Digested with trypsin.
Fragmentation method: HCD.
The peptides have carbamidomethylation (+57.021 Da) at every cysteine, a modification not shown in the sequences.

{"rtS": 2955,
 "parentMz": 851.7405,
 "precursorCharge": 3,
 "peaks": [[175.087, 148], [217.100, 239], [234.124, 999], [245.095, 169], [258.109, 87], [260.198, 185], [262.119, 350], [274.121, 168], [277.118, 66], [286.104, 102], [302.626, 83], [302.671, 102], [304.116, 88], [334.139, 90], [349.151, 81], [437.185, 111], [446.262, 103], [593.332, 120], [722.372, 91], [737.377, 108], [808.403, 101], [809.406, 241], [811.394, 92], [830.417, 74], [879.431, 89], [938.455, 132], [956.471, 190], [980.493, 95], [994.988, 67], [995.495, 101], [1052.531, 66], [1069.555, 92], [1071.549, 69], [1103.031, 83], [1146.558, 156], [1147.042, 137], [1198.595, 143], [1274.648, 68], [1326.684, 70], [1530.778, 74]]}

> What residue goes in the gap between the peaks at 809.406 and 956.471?
Spacing 147.065 -> phenylalanine (F), residue mass 147.068.

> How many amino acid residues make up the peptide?
Its length is 22 residues.

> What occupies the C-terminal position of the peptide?
Lysine [K].

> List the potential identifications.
{"NFSSELTDEGFKEIFSEFGEIK": "99%"}

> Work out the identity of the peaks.
mz,ion
260.198,y2
446.262,y4
593.332,y5
722.372,y6
809.406,y7
956.471,y8
1069.555,y9
1198.595,y10
1326.684,y11
737.377,y12(2+)
1530.778,y13
830.417,y14(2+)
938.455,y16(2+)
994.988,y17(2+)
1103.031,y19(2+)
1146.558,y20(2+)
262.119,b2
349.151,b3
1052.531,y9-17
879.431,y15-17(2+)
245.095,b2-17
234.124,a2
277.118,int(EF)
286.104,int(SSE-18)
304.116,int(SSE)
334.139,int(EGF)
995.495,y17(2+) isotope

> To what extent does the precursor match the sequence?
Compared with the calculated m/z (851.7392), the error amounts to +1.5 ppm.

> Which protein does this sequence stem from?
Polyadenylate-binding protein (EmuJ_000689000, A0A068YAR2), residues 199 to 220.

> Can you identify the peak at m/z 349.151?
m/z 349.151 = b3; the first 3 residues (NFS), charge 1+.

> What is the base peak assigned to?
The peak at m/z 234.124 comes from a2, that is, the first 2 residues (NF), charge 1+, minus CO.